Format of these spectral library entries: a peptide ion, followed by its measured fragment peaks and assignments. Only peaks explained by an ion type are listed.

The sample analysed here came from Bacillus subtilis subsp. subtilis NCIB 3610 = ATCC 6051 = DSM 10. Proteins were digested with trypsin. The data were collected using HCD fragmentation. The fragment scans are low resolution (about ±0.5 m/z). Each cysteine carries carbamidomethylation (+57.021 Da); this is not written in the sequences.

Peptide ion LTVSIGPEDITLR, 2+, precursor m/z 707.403
1. 900.37=1.00 <y8>
2. 843.68=0.48 <y7>
3. 1100.46=0.39 <y10>
4. 383.11=0.35 <b4-H2O>
5. 215.18=0.26 <b2>
6. 901.46=0.22 <y8 13C>
7. 1013.53=0.19 <y9>
8. 296.14=0.18 <b3-H2O>
9. 422.32=0.17 <y7^2+>
10. 502.12=0.15 <y4>
11. 401.27=0.12 <b4>
12. 270.09=0.11 <y2-H2O>
13. 1014.46=0.11 <y9 13C>
14. 1199.61=0.11 <y11>
15. 1101.40=0.10 <y10 13C>
16. 389.18=0.07 <y3>
17. 288.22=0.07 <y2>
18. 496.36=0.06 <b5-H2O>
19. 698.37=0.06 <p-H2O^2+>
20. 314.24=0.05 <b3>
21. 553.27=0.05 <b6-H2O>
Chance of being right: 99%

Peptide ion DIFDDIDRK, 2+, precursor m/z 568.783
1. 201.18=1.00 <a2>
2. 908.37=0.59 <y7>
3. 454.84=0.42 <y7^2+>
4. 761.28=0.39 <y6>
5. 646.28=0.29 <y5>
6. 229.10=0.24 <b2>
7. 909.51=0.20 <y7 13C>
8. 303.24=0.20 <y2>
9. 531.27=0.16 <y4>
10. 418.25=0.11 <y3>
11. 762.29=0.11 <y6 13C>
12. 890.35=0.05 <y7-H2O>
13. 647.42=0.05 <y5 13C>
14. 743.33=0.04 <y6-H2O>
15. 606.12=0.03 <b5>
16. 419.27=0.03 <y3 13C>
17. 532.23=0.03 <y4 13C>
18. 376.20=0.03 <b3>
19. 401.22=0.02 <y3-NH3>
20. 628.28=0.02 <y5-H2O>
21. 491.21=0.02 <b4>
Chance of being right: 99%